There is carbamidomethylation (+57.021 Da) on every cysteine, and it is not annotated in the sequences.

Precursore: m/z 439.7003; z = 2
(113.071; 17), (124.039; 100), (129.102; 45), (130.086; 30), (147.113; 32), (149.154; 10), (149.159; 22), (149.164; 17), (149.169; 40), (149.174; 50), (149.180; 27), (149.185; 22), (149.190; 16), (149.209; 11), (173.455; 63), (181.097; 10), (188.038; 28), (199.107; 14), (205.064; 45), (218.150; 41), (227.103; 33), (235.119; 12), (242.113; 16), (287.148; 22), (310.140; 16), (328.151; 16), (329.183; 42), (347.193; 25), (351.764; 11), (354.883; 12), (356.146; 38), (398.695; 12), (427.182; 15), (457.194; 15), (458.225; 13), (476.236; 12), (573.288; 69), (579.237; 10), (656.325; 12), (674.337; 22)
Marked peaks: y1 +K (147.113), y2 +A (218.150), y3 +E (347.193), y4 +E (476.236), y5 +P (573.288), y5²⁺ (287.148), y6 +T (674.337), b2 +GM(+15.99) (205.064), y1-H2O (129.102), y1-NH3 (130.086), y3-H2O (329.183), y4-H2O (458.225), y6-H2O (656.325), b3-CH4SO (242.113), internal-TPE-H2O (310.140), internal-TPE (328.151), internal-PEE (356.146), internal-PEEA (427.182), internal-TPEE (457.194)
Match: GM(+15.99)TPEEAK
Probability correct: 0.99
Elemental formula: C35H59N9O15S | Theoretical neutral mass: 877.3851 Da | Error: +1.0 ppm | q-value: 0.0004 | Organism: Fusobacterium nucleatum | Neutral mass: 877.386 Da

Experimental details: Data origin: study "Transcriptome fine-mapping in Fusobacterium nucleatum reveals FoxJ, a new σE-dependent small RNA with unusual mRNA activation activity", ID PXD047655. Biological source: Fusobacterium nucleatum subsp. nucleatum ATCC 23726. Recorded for this sample: strain: ATCC 23726; material: cells; genome: NZ_CP028109.1. Proteins were cut into peptides with trypsin. MS/MS on Orbitrap Fusion, fragmentation by HCD.